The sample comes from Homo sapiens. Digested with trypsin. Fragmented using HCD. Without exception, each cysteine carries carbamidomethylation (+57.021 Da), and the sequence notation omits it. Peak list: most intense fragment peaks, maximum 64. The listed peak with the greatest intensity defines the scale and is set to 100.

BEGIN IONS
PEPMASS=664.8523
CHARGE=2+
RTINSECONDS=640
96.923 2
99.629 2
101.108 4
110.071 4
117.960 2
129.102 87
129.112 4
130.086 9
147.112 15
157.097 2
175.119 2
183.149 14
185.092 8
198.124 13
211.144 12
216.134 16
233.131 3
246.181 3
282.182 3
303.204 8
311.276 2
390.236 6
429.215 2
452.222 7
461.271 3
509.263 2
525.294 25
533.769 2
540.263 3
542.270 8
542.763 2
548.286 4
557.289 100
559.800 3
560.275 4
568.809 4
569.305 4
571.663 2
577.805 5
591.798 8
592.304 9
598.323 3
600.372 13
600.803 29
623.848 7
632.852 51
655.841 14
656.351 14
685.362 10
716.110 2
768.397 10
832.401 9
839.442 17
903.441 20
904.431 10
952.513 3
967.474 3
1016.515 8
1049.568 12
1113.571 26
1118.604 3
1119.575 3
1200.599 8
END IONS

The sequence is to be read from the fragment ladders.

The precursor, m/z 664.8523 with charge state 2+, has neutral mass 1327.690 Da.

Beginning at water plus a proton (19.018), read the y ions from the C-terminus:
y1 147.112: +128.094 = K
y2 246.181: +99.069 = V
y3 303.204: +57.023 = G
y4 390.236: +87.032 = S
y5 461.271: +71.035 = A
y6 598.323: +137.052 = H
y7 685.362: +87.039 = S
y8 832.401: +147.039 = M(+15.99)
y9 903.441: +71.040 = A
y10 1016.515: +113.074 = L/I
y11 1113.571: +97.056 = P
y12 1200.599: +87.028 = S
From the last y ion to the intact peptide (MH+): 128.10 = K

Record: peptide KSPLAM[+15.9949]SHASGVK, matched; mass 1327.692 Da, calculated. The mass differences alone cannot distinguish L from I.

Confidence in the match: 99%
Matched peaks: 101.108 a1 | 110.071 imm. H | 129.102 y1-18 | 130.086 y1-17 | 147.112 y1 | 157.097 internal GV | 183.149 internal PL-28 | 185.092 internal SP | 198.124 b2-18 | 211.144 internal PL | 216.134 b2 | 246.181 y2 | 282.182 internal PLA | 303.204 y3 | 390.236 y4 | 429.215 internal PLAM[+15.9949] | 452.222 y9(2+) | 461.271 y5 | 525.294 y11-64(2+) | 542.270 b11(2+) | 548.286 y11-18(2+) | 557.289 y11(2+) | 568.809 y12-64(2+) | 591.798 b12(2+) | 592.304 y12-17(2+) | 598.323 y6 | 600.803 y12(2+) | 632.852 prec-64(2+) | 655.841 prec-18(2+) | 656.351 prec-17(2+) | 685.362 y7 | 768.397 y8-64 | 832.401 y8 | 903.441 y9 | 1016.515 y10 | 1049.568 y11-64 | 1113.571 y11 | 1200.599 y12